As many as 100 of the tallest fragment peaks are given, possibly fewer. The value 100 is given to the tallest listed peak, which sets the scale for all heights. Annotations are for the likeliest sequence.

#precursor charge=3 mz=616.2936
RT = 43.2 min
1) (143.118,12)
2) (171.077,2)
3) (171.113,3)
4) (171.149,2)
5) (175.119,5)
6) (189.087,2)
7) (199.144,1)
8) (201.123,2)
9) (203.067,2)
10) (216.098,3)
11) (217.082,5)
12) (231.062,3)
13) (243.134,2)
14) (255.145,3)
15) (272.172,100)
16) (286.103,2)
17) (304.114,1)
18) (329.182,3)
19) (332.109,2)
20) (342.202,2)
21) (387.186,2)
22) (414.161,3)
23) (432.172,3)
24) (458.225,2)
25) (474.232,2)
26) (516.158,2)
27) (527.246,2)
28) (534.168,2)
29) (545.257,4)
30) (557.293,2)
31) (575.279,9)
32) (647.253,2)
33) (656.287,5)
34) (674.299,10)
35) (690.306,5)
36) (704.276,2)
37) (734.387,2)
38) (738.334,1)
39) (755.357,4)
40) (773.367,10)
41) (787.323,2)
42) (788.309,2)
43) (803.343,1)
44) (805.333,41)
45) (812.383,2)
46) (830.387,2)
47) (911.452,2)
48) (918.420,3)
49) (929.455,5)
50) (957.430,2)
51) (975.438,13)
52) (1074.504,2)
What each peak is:
175.119  y1 +R
272.172  y2 +P
474.232  y4 +SD
575.279  y5 +T
690.306  y6 +D
805.333  y7 +N[Deamidated]
918.420  y8 +I
975.438  y9 +G
1074.504  y10 +V
217.082  b2 +TD
304.114  b3 +S
432.172  b4 +Q
545.257  b5 +L
674.299  b6 +E
773.367  b7 +V
929.455  b9 +VG
255.145  y2-NH3
787.323  y7-H2O
788.309  y7-NH3
957.430  y9-H2O
286.103  b3-H2O
414.161  b4-H2O
527.246  b5-H2O
656.287  b6-H2O
755.357  b7-H2O
911.452  b9-H2O
189.087  a2
143.118  internal GI-CO
171.113  internal GI
171.149  internal VV-CO
199.144  internal VV
203.067  internal DS
216.098  internal SQ
231.062  internal N[Deamidated]D
243.134  internal LE
329.182  internal SQL
332.109  internal N[Deamidated]DT
342.202  internal LEV
458.225  internal SQLE
Best match: TDSQLEVVGIN[Deamidated]DTSDPR
Est. probability: 99%
Alternatives: nothing close
Elemental formula: C75H123N21O33; Calculated monoisotopic mass: 1845.8592 Da; Bonds covered: 14 of 16; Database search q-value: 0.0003; Precursor neutral mass: 1845.859 Da

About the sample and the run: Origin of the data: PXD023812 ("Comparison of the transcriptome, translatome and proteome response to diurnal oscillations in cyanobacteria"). organism=Synechocystis sp. PCC 6803 substr. GT-I. Conditions of this sample: strain: PCC 6803 substrain GT-I; material: cells; medium: BG-11; setting: turbidostat photobioreactor, artificial day-night light regime, 7% CO2. Cleavage enzyme: trypsin. Spectra from Q Exactive HF, fragmentation method HCD.